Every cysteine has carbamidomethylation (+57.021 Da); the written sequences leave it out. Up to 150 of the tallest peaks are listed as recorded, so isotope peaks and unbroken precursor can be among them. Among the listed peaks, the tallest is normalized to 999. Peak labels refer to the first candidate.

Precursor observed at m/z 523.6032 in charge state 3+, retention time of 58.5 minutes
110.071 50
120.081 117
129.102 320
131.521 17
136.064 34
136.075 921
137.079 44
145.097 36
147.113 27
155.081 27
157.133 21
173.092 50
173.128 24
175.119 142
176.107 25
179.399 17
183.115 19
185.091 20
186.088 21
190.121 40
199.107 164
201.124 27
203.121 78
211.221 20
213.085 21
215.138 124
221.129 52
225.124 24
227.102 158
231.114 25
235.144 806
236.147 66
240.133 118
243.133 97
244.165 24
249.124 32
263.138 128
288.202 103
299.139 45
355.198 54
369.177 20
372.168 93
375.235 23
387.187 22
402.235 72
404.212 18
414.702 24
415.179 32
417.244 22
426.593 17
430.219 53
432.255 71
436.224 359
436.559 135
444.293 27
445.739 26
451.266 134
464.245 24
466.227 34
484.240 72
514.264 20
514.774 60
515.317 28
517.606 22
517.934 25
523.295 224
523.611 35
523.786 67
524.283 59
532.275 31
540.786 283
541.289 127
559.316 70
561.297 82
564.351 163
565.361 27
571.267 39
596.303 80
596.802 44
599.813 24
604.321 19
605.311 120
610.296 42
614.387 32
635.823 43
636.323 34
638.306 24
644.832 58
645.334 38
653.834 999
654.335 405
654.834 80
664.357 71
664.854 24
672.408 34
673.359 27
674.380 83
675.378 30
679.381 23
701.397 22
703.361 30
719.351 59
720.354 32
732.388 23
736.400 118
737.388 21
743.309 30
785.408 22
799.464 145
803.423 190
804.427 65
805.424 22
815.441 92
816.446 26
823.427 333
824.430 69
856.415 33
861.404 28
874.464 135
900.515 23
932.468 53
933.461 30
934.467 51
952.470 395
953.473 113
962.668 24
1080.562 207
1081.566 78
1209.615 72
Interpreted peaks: imm Y 136.075, imm Y isotope 137.079, y1 175.119, PE-CO internal 199.107, PE internal 227.102, a2 235.144, a2 isotope 236.147, b2 263.138, y2 288.202, PEK internal 355.198, EKE-H2O internal 369.177, EKE internal 387.187, y11+++ 436.224, y11+++ isotope 436.559, y3 451.266, PEKE internal 484.240, parent-H2O+++ 517.606, parent-NH3+++ 517.934, y9-NH3++ 532.275, y9++ 540.786, y9++ isotope 541.289, y4 564.351, PEKES internal 571.267, y10-H2O++ 596.303, y10-H2O++ isotope 596.802, y10++ 605.311, y11-H2O++ 644.832, y11-H2O++ isotope 645.334, y11++ 653.834, y11++ isotope 654.335, y11++ 2nd isotope 654.834, y5 679.381, y12++ 703.361, y6 736.400, y7 823.427, y7 isotope 824.430, y8-H2O 934.467, y8 952.470, y8 isotope 953.473, y9 1080.562, y9 isotope 1081.566, y10 1209.615
Likeliest peptide: YVPEKESGDLYLR
Confidence: very strong, 99%
Molecular formula: C71H109N17O23; Calculated monoisotopic mass: 1567.7882 Da; Precursor error: -0.3 ppm; From protein: cytochrome-c oxidase (coxB, A0A9E4KCF1); Location: 165-177; Precursor neutral mass: 1567.788 Da; Residues whose order the peaks leave open: none

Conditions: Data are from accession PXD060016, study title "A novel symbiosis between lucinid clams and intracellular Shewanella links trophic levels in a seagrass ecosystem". Metaproteomic study of gill tissue from the lucinid clam Loripes orbiculatus collected in intertidal seagrass meadows at two sites, characterising the sulfur-oxidizing symbiont and a novel intracellular Shewanella symbiont. Twenty specimens (10 per site) were analysed. Conditions of this sample: organism: Loripes orbiculatus with symbionts (Candidatus Thiodiazotropha taylori, Shewanella sp.); material: gill tissue; setting: intertidal seagrass sediment. For digestion, trypsin was used. Tandem mass spectra were obtained on Q Exactive HF by means of HCD fragmentation.